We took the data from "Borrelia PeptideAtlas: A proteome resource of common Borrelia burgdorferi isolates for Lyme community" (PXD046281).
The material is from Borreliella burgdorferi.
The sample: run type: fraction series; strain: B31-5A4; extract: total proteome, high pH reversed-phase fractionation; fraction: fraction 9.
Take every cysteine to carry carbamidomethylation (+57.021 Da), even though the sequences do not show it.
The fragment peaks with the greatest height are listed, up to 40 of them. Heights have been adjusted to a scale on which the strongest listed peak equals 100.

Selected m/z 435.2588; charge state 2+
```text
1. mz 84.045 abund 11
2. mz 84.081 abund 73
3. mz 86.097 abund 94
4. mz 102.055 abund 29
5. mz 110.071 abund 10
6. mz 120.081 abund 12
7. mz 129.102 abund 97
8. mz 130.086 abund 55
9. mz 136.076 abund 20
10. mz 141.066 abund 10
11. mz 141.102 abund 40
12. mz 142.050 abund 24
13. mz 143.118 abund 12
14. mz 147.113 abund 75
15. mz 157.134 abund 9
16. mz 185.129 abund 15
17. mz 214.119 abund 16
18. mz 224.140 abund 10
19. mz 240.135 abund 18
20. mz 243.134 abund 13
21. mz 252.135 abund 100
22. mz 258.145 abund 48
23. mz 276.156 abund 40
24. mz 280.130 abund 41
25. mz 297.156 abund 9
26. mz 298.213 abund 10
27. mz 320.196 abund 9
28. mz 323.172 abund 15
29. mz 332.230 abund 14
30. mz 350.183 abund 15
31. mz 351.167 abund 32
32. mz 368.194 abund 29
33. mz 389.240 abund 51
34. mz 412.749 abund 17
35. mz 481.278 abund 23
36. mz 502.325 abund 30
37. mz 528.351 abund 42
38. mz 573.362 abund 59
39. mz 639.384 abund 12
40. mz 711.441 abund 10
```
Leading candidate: [-18.0106]-EKQIIEK
Confidence: 0.99
Modified residues: cyclisation to pyroglutamate on the N-terminus | Bonds covered: 5 of 6
Fragment assignments:
m/z 129.102: y1-H2O
m/z 86.097: Imm-L/I
m/z 147.113: y1
m/z 84.081: Imm-K-NH3
m/z 130.086: y1-NH3
m/z 389.240: y3
m/z 258.145: y2-H2O
m/z 276.156: y2
m/z 351.167: b3-NH3
m/z 502.325: y4
m/z 368.194: b3
m/z 102.055: Imm-E
m/z 481.278: b4
m/z 240.135: b2
m/z 350.183: b3-H2O
m/z 243.134: internal IE
m/z 84.045: a1